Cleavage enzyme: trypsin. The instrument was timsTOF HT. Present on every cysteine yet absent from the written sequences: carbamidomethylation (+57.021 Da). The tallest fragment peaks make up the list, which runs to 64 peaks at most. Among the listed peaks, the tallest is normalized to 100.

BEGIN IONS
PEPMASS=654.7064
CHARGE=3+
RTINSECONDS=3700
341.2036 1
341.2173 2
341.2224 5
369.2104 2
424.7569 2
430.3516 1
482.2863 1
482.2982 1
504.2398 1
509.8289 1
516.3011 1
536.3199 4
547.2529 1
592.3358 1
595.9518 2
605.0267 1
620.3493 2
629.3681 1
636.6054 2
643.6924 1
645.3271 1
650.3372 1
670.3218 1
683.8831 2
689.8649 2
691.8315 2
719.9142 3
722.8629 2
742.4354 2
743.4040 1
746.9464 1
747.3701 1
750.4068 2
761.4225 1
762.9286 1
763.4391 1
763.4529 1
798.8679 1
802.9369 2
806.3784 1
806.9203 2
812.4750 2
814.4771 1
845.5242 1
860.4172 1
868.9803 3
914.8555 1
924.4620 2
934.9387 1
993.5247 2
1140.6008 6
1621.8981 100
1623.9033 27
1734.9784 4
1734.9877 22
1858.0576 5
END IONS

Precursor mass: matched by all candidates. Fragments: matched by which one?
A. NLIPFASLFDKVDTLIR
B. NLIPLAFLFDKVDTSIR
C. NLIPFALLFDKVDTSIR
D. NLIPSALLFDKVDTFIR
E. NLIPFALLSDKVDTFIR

Answer: D

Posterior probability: 99%
Assignments: {"b3": 341.22, "internal IPSA": 369.21, "internal PSALL": 482.30, "y4": 536.32, "internal PSALLF": 629.37, "y11(2+)": 683.88, "y6": 750.41, "y13(2+)": 762.93, "y14-NH3(2+)": 802.94, "y8": 993.52, "y9": 1140.60, "y14": 1621.90, "y15": 1734.98}